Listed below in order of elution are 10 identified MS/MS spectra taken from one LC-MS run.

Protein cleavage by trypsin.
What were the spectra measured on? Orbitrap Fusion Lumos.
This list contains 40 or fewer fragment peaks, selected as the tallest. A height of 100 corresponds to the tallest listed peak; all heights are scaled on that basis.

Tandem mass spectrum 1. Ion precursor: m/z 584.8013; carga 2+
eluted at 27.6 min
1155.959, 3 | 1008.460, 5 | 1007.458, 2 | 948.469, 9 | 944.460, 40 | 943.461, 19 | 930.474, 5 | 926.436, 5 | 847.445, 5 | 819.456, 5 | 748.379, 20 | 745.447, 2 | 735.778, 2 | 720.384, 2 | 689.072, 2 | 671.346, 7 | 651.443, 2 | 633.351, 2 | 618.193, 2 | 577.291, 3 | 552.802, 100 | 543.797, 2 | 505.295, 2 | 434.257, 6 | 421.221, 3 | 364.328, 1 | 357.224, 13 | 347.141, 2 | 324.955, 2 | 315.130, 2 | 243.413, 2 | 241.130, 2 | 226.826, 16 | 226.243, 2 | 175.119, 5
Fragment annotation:
175.119  y1
421.221  y3
434.257  b1
505.295  b2
633.351  b4
748.379  b5
847.445  b6
357.224  y3-CH4SO
671.346  y7-CH4SO
720.384  a5
819.456  a6
552.802  parent-CH4SO^2
Match: (+304.21)-EAGADVM(+15.99)R
Confidence: highly likely, 90%
Mods: a TMTpro tag on the N-terminus and oxidation on M7
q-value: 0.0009

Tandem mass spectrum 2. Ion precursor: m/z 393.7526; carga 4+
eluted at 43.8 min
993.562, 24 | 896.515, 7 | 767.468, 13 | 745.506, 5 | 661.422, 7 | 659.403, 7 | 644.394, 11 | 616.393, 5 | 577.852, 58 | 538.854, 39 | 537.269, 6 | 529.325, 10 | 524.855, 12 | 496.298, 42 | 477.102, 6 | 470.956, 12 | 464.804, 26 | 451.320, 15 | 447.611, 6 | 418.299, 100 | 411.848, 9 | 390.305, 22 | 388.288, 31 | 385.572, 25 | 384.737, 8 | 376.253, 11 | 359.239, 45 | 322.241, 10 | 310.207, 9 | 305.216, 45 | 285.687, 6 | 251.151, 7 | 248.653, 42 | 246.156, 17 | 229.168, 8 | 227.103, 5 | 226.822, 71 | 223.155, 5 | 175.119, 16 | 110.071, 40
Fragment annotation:
175.119  y1
246.156  y2
359.239  y3
496.298  y4
248.653  y4^2
464.804  y5^2
310.207  y5^3
529.325  y6^2
577.852  y7^2
385.572  y7^3
418.299  b1
644.394  b3
538.854  b4^2
390.305  a1
616.393  a3
223.155  internal-HL-CO
227.103  internal-PE
251.151  internal-HL
659.403  internal-PEK(+304.21)
110.071  imm(H)
305.216  tag ion
Match: (+304.21)-IPEK(+304.21)HLAR
Confidence: almost certain, 99%
Mods: a TMTpro tag on the N-terminus and a TMTpro tag on K4
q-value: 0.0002

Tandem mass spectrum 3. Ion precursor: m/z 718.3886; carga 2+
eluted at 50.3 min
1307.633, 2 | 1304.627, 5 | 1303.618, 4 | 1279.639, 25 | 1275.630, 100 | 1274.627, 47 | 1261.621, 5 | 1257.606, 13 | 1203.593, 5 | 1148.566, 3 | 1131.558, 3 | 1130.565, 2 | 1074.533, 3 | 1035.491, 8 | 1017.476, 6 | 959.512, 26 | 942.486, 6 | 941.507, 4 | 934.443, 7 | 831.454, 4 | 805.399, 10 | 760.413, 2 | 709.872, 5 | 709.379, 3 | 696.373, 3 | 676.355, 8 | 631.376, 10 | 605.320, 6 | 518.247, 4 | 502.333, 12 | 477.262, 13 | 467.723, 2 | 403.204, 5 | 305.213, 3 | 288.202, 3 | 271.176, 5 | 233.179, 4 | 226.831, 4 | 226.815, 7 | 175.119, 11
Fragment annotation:
175.119  y1
288.202  y2
502.333  y4
631.376  y5
760.413  y6
831.454  y7
959.512  y8
1074.533  y9
477.262  b2
605.320  b3
676.355  b4
805.399  b5
934.443  b6
1035.491  b7
1148.566  b8
271.176  y2-NH3
941.507  y8-H2O
942.486  y8-NH3
1017.476  b7-H2O
1130.565  b8-H2O
709.379  parent-H2O^2
709.872  parent-NH3^2
305.213  tag ion
1131.558  b8-H2O 13C
Match: (+304.21)-GDQAEETILR
Confidence: almost certain, 99%
Mods: a TMTpro tag on the N-terminus
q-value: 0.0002

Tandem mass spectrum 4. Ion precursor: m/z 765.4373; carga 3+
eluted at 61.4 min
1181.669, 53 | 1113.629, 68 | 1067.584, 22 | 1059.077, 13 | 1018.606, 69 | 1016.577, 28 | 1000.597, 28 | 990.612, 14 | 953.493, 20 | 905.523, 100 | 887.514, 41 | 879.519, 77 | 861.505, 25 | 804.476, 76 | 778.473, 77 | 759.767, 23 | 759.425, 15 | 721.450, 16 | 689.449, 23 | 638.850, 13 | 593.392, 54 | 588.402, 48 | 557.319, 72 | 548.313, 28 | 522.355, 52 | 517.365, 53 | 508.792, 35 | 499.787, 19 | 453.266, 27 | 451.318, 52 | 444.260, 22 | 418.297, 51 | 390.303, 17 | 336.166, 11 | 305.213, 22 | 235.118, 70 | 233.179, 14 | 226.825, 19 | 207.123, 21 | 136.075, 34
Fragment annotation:
451.318  y1
522.355  y2
593.392  y3
721.450  y4
778.473  y5
879.519  y6
1016.577  y7
508.792  y7^2
1113.629  y8
557.319  y8^2
638.850  y9^2
418.297  b1
517.365  b2
588.402  b3
689.449  b4
804.476  b5
905.523  b6
1018.606  b7
1181.669  b8
861.505  y6-H2O
499.787  y7-H2O^2
548.313  y8-H2O^2
887.514  b6-H2O
1000.597  b7-H2O
390.303  a1
990.612  a7
759.425  parent-H2O^3
759.767  parent-NH3^3
207.123  internal-PH-CO
235.118  internal-PH
336.166  internal-PHT
136.075  imm(Y)
305.213  tag ion
Match: (+304.21)-LVATDTIYPHTGQAAK(+304.21)
Confidence: almost certain, 99%
Mods: a TMTpro tag on the N-terminus and a TMTpro tag on K16
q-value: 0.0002

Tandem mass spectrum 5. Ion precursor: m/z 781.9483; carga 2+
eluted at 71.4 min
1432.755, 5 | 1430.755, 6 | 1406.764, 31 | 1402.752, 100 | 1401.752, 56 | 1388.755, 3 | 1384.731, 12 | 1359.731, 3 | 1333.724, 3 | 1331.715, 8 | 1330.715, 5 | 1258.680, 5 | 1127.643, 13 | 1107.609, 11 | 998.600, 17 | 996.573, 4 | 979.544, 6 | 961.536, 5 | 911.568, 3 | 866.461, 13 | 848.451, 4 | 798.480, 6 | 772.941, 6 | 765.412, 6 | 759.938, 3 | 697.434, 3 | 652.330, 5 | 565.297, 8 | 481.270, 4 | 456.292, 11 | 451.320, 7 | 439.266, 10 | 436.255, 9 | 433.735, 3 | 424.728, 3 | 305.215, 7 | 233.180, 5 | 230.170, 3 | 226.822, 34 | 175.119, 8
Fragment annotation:
175.119  y1
456.292  y4
697.434  y6
798.480  y7
911.568  y8
998.600  y9
1127.643  y10
436.255  b1
565.297  b2
652.330  b3
765.412  b4
866.461  b5
979.544  b6
1107.609  b7
439.266  y4-NH3
848.451  b5-H2O
961.536  b6-H2O
772.941  parent-H2O^2
305.215  tag ion
Match: (+304.21)-MESLTLQPIAR
Confidence: almost certain, 99%
Mods: a TMTpro tag on the N-terminus
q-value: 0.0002

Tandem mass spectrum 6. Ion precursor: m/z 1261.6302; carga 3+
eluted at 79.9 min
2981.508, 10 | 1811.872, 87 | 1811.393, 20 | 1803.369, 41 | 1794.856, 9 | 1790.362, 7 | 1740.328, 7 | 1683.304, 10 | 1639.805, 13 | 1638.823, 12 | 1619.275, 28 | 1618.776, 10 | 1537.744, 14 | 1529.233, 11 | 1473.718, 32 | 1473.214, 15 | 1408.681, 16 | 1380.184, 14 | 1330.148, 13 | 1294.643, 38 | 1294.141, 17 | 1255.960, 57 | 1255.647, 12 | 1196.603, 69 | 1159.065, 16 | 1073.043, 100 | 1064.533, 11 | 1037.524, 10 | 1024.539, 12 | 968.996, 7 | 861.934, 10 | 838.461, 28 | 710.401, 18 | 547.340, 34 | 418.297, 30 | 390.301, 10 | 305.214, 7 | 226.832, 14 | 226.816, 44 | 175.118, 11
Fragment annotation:
175.118  y1
1196.603  y11
1408.681  y13
861.934  y16^2
968.996  y18^2
1037.524  y19^2
1073.043  y20^2
1159.065  y22^2
1380.184  y26^2
1473.214  y27^2
1618.776  y29^2
1683.304  y30^2
418.297  b1
547.340  b2
710.401  b3
838.461  b4
1024.539  b5
1294.141  b20^2
1064.533  y20-NH3^2
390.301  a1
1255.960  parent-NH3^3
305.214  tag ion
1294.643  b20^2 13C
1473.718  y27^2 13C
1619.275  y29^2 13C
Match: (+304.21)-LEYQWTNNIGDAHTIGTRPDNGMLSLGVSYR
Confidence: highly likely, 90%
Mods: a TMTpro tag on the N-terminus
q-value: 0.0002

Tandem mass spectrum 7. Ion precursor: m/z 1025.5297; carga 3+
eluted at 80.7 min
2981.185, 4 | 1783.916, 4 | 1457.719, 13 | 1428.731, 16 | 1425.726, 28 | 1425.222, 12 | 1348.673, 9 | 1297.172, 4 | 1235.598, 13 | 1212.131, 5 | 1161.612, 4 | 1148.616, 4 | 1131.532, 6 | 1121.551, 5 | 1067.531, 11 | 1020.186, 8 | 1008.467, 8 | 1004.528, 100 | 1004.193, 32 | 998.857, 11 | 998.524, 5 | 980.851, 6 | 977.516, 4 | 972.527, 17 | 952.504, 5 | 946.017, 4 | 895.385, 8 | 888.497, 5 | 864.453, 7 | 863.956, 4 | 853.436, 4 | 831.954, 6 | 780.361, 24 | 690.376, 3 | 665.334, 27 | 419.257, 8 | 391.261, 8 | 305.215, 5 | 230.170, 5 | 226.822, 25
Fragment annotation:
665.334  y5
780.361  y6
895.385  y7
1008.467  y8
1121.551  y9
1235.598  y10
1348.673  y11
972.527  y13^2
419.257  b1
1131.532  b7
863.956  b9^2
977.516  b11^2
690.376  b4-CH4SO
853.436  b5-CH4SO
952.504  b6-CH4SO
1067.531  b7-CH4SO
391.261  a1
1004.193  parent-CH4SO^3
305.215  tag ion
864.453  b9^2 13C
1004.528  parent-CH4SO^3 13C
Match: (+304.21)-NM(+15.99)STYVDYK(+304.21)INLLDDNQFTR
Confidence: highly likely, 90%
Mods: a TMTpro tag on the N-terminus, oxidation on M2 and a TMTpro tag on K9
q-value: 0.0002

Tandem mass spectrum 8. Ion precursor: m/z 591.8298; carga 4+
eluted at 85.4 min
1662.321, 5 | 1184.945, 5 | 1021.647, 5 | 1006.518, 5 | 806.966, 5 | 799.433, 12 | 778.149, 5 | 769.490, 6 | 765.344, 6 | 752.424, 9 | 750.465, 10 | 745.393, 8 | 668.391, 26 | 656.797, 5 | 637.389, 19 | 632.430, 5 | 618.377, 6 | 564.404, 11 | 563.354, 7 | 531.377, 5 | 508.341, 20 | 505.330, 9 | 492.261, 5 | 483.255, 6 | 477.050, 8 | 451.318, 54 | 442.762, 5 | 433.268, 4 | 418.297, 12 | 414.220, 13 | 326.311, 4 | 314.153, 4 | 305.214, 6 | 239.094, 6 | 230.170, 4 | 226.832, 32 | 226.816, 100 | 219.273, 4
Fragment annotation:
451.318  y1
508.341  y2
637.389  y3
750.465  y4
505.330  b2
668.391  b3
799.433  b4
305.214  tag ion
Match: (+304.21)-SLYMTTVTADNILEGK(+304.21)
Confidence: highly likely, 90%
Mods: a TMTpro tag on the N-terminus and a TMTpro tag on K16
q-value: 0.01

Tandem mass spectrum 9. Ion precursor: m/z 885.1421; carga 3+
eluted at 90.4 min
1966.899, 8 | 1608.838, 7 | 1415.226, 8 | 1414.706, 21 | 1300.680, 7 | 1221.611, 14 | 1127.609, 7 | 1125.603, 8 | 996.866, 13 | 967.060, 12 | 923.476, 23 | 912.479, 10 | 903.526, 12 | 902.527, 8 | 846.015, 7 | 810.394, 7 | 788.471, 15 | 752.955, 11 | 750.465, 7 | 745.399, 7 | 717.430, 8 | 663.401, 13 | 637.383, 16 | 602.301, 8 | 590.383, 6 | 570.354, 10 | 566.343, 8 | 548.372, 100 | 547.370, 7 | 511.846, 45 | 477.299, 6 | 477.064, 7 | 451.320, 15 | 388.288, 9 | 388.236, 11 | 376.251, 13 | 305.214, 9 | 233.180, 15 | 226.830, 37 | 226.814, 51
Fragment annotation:
451.320  y1
566.343  y2
637.383  y3
750.465  y4
810.394  b5
923.476  b6
1221.611  b9
305.214  tag ion
Match: (+304.21)-FAGDDLPSNPVAC(+57.02)ALAIADK(+304.21)
Confidence: highly likely, 90%
Mods: a TMTpro tag on the N-terminus, carbamidomethylation on C13 and a TMTpro tag on K20
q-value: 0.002

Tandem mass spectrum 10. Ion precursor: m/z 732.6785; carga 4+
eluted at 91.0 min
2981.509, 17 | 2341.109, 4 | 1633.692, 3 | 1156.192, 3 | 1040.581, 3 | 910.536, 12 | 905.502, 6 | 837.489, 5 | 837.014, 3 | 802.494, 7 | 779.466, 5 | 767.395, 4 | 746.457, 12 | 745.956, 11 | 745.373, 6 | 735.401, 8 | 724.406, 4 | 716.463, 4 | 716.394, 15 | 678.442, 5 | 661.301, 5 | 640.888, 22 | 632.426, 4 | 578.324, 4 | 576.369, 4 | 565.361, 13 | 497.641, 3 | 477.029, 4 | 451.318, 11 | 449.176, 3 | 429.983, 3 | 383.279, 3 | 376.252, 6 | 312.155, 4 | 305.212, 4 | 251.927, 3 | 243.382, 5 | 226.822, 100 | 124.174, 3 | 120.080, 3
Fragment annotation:
451.318  y1
565.361  y2
678.442  y3
576.369  b5^2
640.888  b6^2
745.956  b8^2
802.494  b9^2
910.536  b11^2
1040.581  b13^2
837.014  b10-H2O^2
305.212  tag ion
746.457  b8^2 13C
Match: (+304.21)-LTEK(+304.21)AEPLISEMEAVINK(+304.21)
Confidence: almost certain, 99%
Mods: a TMTpro tag on the N-terminus, a TMTpro tag on K4 and a TMTpro tag on K18
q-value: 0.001